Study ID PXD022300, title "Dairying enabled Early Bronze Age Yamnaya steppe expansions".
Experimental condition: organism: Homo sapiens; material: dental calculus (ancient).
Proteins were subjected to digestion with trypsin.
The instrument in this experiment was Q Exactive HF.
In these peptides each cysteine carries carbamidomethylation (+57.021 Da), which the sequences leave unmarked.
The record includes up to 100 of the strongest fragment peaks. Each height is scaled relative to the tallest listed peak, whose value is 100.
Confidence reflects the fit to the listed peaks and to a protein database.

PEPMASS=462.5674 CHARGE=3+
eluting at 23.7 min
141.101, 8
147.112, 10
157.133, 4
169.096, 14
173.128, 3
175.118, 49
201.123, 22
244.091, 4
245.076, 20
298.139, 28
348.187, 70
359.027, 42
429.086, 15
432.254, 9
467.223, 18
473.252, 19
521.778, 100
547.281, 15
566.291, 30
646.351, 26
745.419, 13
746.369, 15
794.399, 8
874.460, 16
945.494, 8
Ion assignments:
175.118 y1
432.254 y3
547.281 y4
646.351 y5
745.419 y6
874.460 y7
945.494 y8
473.252 y8²⁺
521.778 y9²⁺
348.187 y9³⁺
245.076 b2
141.101 int PA-CO
169.096 int PA
298.139 int PAE
Putative peptide: EDVPAEVVDKER, 0.99
Modifications: none
Elemental formula: C58H96N16O23
Calculated monoisotopic mass: 1384.6834 Da
Matched intensity: 70%
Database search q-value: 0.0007
Precursor neutral mass: 1384.680 Da